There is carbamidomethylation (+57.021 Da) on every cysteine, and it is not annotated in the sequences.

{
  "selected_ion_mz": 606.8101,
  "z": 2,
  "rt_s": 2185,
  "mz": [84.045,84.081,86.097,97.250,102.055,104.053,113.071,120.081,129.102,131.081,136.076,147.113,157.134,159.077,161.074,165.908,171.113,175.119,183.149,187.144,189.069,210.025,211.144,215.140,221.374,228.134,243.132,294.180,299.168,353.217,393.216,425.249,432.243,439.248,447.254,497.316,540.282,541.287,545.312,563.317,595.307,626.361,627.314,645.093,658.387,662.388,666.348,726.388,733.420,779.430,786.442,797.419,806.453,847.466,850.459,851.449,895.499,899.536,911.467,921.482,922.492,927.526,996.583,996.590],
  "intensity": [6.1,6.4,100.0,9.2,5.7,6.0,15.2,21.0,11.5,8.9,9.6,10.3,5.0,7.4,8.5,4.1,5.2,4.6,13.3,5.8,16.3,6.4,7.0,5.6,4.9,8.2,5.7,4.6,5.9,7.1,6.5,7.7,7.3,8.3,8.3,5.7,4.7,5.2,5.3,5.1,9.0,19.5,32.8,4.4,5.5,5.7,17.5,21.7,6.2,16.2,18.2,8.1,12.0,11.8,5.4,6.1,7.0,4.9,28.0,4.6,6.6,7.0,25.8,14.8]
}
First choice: GMINAVSFM[Oxidation]VK (firm, 99%)
PTMs: oxidation on M9; Molecular formula: C53H89N13O15S2; Error: +1.1 ppm; Explained intensity: 45%; Precursor neutral mass: 1211.606 Da; Order not shown by the fragments: G1-M2, M9-V10
Fragment assignments: 84.08 [immonium K-NH3], 86.10 [immonium L/I], 104.05 [immonium M], 120.08 [immonium F], 129.10 [y(1)-H2O], 147.11 [y(1)], 161.07 [a(2)], 189.07 [b(2)], 299.17 [int. INA], 393.22 [y(3)], 540.28 [y(4)], 563.32 [y(5)-CH4SO], 627.31 [y(5)], 662.39 [y(6)-CH4SO], 726.39 [y(6)], 733.42 [y(7)-CH4SO], 797.42 [y(7)], 847.47 [y(8)-CH4SO], 911.47 [y(8)]

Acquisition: The protein sample was treated with trypsin for digestion. Acquisition instrument: Q Exactive Plus.